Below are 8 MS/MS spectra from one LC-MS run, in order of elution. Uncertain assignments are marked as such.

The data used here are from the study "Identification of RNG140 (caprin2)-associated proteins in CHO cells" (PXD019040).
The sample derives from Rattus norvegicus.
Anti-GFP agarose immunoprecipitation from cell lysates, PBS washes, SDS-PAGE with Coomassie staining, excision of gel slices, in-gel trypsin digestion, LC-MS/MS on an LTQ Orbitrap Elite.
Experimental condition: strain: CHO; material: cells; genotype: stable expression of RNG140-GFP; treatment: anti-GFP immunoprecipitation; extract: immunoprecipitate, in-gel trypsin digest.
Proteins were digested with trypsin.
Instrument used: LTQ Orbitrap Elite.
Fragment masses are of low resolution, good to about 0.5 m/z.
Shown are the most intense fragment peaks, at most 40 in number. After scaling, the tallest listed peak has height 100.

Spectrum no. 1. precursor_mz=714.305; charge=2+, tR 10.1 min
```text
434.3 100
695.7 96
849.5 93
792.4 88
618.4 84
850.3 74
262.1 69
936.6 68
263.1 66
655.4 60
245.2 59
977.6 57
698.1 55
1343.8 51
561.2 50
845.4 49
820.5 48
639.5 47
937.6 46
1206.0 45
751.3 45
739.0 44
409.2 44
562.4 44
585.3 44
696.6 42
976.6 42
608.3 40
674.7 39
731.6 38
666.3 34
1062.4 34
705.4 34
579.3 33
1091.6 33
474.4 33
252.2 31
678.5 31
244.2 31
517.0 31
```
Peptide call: ETFNSGDSGVGDSR
Certainty: strong
Mods: none
Species: Rattus norvegicus
Neutral mass: 1426.595 Da
Termini: one end was not made by the enzyme
Residues whose order the peaks leave open: E1-N4, S8-V10, G11-D12, S13-R14
Peak assignments:
m/z 262.1: y2+
m/z 434.3: y4+
m/z 579.3: b5+
m/z 618.4: b6-H2O+
m/z 705.4: prec-H2O++
m/z 751.3: b7+
m/z 792.4: y8+
m/z 849.5: y9+
m/z 936.6: y10+
m/z 937.6: y10+ M+1

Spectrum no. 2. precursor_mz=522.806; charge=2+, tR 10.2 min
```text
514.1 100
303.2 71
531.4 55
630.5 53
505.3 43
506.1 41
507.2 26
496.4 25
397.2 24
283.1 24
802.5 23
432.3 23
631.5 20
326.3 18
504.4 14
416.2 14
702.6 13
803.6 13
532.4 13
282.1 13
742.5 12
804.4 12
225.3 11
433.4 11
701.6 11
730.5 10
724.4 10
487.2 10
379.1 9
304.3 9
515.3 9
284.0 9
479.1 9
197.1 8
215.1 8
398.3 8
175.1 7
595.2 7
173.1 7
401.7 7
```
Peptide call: ELTAVVQ[Deamidated]KR
Certainty: very strong
Mods: deamidation on Q7
Neutral mass: 1043.597 Da
Residues whose order the peaks leave open: E1-L2
Peak assignments:
m/z 175.1: y1+
m/z 215.1: a2+
m/z 303.2: y2+
m/z 326.3: b3-H2O+
m/z 397.2: b4-H2O+
m/z 401.7: y7++
m/z 432.3: y3+
m/z 496.4: b5-H2O+
m/z 514.1: prec-H2O++
m/z 531.4: y4+
m/z 532.4: y4+ M+1
m/z 630.5: y5+
m/z 631.5: y5+ M+1
m/z 701.6: y6+
m/z 724.4: b7-H2O+
m/z 742.5: b7+
m/z 802.5: y7+
m/z 803.6: y7+ M+1

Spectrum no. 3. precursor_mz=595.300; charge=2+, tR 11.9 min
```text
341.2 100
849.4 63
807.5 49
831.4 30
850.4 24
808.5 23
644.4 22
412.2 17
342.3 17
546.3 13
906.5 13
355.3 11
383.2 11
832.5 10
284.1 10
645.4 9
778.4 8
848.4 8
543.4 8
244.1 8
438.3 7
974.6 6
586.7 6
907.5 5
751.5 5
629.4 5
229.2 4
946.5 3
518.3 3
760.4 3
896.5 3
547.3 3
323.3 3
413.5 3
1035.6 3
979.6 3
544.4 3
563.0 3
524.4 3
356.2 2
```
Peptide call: GPQ[Deamidated]VYTMAPPK
Certainty: very strong
Mods: deamidation on Q3
Neutral mass: 1188.585 Da
Residues whose order the peaks leave open: G1-P2, P10-K11
Peak assignments:
m/z 244.1: y2+
m/z 284.1: b3+
m/z 323.3: y3-H2O+
m/z 341.2: y3+
m/z 355.3: a4+
m/z 383.2: b4+
m/z 412.2: y4+
m/z 543.4: y5+
m/z 544.4: y5+ M+1
m/z 546.3: b5+
m/z 547.3: b5+ M+1
m/z 629.4: b6-H2O+
m/z 644.4: y6+
m/z 645.4: y6+ M+1
m/z 760.4: b7-H2O+
m/z 778.4: b7+
m/z 807.5: y7+
m/z 808.5: y7+ M+1
m/z 831.4: b8-H2O+
m/z 832.5: b8-H2O+ M+1
m/z 849.4: b8+
m/z 850.4: b8+ M+1
m/z 906.5: y8+
m/z 907.5: y8+ M+1
m/z 946.5: b9+
m/z 1035.6: y9+

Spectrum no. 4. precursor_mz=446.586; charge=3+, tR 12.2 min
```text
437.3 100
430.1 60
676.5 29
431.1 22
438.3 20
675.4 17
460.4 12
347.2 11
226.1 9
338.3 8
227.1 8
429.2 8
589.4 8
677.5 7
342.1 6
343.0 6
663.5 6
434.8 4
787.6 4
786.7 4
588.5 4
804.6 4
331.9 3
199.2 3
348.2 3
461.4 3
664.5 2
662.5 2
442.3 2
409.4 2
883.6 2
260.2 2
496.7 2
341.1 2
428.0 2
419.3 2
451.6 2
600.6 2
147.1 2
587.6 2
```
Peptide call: HSLVPQSQ[Deamidated]ISLK
Certainty: weak
Other possibilities: HSLVPQ[Deamidated]SQISLK - weak
Too few site-determining ions to place the modification firmly.
Species: Rattus norvegicus
Neutral mass: 1336.736 Da
Peak assignments for the leading candidate:
m/z 147.1: y1+
m/z 260.2: y2+
m/z 331.9: b6++
m/z 338.3: b3+
m/z 347.2: y3+
m/z 437.3: b4+
m/z 438.3: b4+ M+1
m/z 460.4: y4+
m/z 461.4: y4+ M+1
m/z 589.4: y5+
m/z 662.5: b6+
m/z 676.5: y6+
m/z 677.5: y6+ M+1
m/z 804.6: y7+
m/z 883.6: y8-H2O+

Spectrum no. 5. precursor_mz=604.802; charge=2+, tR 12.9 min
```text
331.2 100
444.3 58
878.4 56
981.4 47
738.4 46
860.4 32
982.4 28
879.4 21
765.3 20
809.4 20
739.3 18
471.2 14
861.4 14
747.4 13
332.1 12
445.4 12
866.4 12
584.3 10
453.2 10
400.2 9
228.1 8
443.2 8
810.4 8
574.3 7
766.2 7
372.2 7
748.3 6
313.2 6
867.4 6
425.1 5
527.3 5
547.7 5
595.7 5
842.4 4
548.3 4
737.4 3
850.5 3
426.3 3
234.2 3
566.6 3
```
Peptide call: GGLN[Deamidated]GAMYLPSK
Certainty: strong
Mods: deamidation on N4
Species: Rattus norvegicus
Neutral mass: 1207.589 Da
Residues whose order the peaks leave open: M7-Y8, S11-K12
Peak assignments:
m/z 228.1: b3+
m/z 234.2: y2+
m/z 313.2: y3-H2O+
m/z 331.2: y3+
m/z 372.2: a5+
m/z 400.2: b5+
m/z 443.2: a6+
m/z 444.3: y4+
m/z 445.4: y4+ M+1
m/z 453.2: b6-H2O+
m/z 471.2: b6+
m/z 547.7: y10++
m/z 574.3: a7+
m/z 584.3: b7-H2O+
m/z 595.7: prec-H2O++
m/z 737.4: a8+
m/z 738.4: y6+
m/z 739.3: y6+ M+1
m/z 747.4: b8-H2O+
m/z 765.3: b8+
m/z 766.2: b8+ M+1
m/z 809.4: y7+
m/z 810.4: y7+ M+1
m/z 850.5: a9+
m/z 860.4: b9-H2O+
m/z 866.4: y8+
m/z 867.4: y8+ M+1
m/z 878.4: b9+
m/z 879.4: b9+ M+1
m/z 981.4: y9+
m/z 982.4: y9+ M+1

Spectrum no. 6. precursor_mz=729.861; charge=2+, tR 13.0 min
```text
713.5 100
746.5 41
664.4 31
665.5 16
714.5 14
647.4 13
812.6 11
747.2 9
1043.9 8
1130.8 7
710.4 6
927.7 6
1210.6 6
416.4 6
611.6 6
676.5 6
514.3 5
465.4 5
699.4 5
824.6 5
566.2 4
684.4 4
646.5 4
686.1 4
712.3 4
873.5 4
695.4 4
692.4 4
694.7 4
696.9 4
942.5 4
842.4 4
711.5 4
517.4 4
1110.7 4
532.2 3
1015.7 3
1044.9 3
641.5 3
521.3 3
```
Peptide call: SM[Oxidation]TPVDVPVTSPAAA
Certainty: strong
Mods: oxidation on M2
Species: Rattus norvegicus
Neutral mass: 1457.707 Da
Termini: one end was not made by the enzyme
Residues whose order the peaks leave open: S1-V5, P8-V9, P12-A15
Peak assignments:
m/z 416.4: y5+
m/z 514.3: b5-H2O+
m/z 517.4: y6+
m/z 647.4: b6+
m/z 713.5: y8+
m/z 714.5: y8+ M+1
m/z 746.5: b7+
m/z 812.6: y9+
m/z 927.7: y10+
m/z 942.5: b9+
m/z 1015.7: a10+
m/z 1130.8: b11+

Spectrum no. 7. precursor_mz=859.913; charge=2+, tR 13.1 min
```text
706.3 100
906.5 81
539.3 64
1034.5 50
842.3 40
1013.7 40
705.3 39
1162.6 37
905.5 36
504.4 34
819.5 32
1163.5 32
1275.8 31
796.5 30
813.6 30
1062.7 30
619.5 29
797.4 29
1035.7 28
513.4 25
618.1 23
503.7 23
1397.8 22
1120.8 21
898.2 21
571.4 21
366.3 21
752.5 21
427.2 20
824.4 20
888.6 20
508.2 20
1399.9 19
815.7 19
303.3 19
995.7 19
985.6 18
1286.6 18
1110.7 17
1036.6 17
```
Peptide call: Q[Deamidated]ISNLQQSISDAEQ[Deamidated]R
Certainty: moderate
Other possibilities: QISN[Deamidated]LQQSISDAEQ[Deamidated]R - very weak
Too few site-determining ions to place the modification firmly.
Species: Homo sapiens
Neutral mass: 1717.811 Da
Peak assignments for the leading candidate:
m/z 427.2: b4-NH3+
m/z 504.4: y4+
m/z 539.3: b5-H2O+
m/z 619.5: y5+
m/z 706.3: y6+
m/z 796.5: b7-NH3+
m/z 813.6: b7+
m/z 819.5: y7+
m/z 888.6: y8-H2O+
m/z 906.5: y8+
m/z 985.6: a9+
m/z 995.7: b9-H2O+
m/z 1013.7: b9+
m/z 1034.5: y9+
m/z 1035.7: y9+ M+1
m/z 1162.6: y10+
m/z 1163.5: y10+ M+1
m/z 1275.8: y11+
m/z 1286.6: b12+
m/z 1397.8: b13-H2O+

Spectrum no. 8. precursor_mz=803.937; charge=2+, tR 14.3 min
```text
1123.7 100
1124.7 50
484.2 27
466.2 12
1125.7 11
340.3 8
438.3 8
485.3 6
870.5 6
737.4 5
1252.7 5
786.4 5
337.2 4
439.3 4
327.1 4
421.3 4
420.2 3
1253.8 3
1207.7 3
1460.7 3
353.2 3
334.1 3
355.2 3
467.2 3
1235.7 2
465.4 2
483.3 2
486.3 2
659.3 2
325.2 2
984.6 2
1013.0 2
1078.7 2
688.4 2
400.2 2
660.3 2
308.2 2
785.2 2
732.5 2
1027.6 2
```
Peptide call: no peptide assigned
Neutral mass: 1605.859 Da